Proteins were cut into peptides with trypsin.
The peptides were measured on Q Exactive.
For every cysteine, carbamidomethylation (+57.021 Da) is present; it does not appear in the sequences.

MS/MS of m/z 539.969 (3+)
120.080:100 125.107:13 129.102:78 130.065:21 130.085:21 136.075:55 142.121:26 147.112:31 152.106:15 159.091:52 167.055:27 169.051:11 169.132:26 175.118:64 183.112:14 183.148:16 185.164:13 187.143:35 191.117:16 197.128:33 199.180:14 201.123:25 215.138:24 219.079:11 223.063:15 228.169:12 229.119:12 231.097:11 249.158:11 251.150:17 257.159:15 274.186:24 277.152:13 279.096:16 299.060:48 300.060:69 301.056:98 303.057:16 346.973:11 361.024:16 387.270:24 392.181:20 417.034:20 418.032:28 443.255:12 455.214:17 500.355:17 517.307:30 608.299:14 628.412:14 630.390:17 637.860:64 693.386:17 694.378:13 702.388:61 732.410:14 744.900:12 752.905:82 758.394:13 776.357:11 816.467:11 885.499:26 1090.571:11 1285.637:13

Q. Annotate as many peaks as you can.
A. 175.118: y_1 +R | 274.186: y_2 +V | 387.270: y_3 +I | 500.355: y_4 +L | 628.412: y_5 +Q | 637.860: y_10(2+) | 702.388: y_11(2+) +E | 752.905: y_12(2+) +T | 215.138: b_2 +LT | 257.159: y_2-NH3 | 197.128: b_2-H2O | 187.143: a_2 | 120.080: immonium F

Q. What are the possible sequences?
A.
1. LTEVRDFEQLIVR, probability 0.99

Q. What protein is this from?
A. Multidrug efflux system protein (NITMOv2_0025, A0A0K2G6J6), residues 242 to 254.

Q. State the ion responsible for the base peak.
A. It is immonium F at m/z 120.080: the immonium ion of phenylalanine.

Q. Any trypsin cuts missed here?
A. The chain stayed uncut after R5, which makes 1.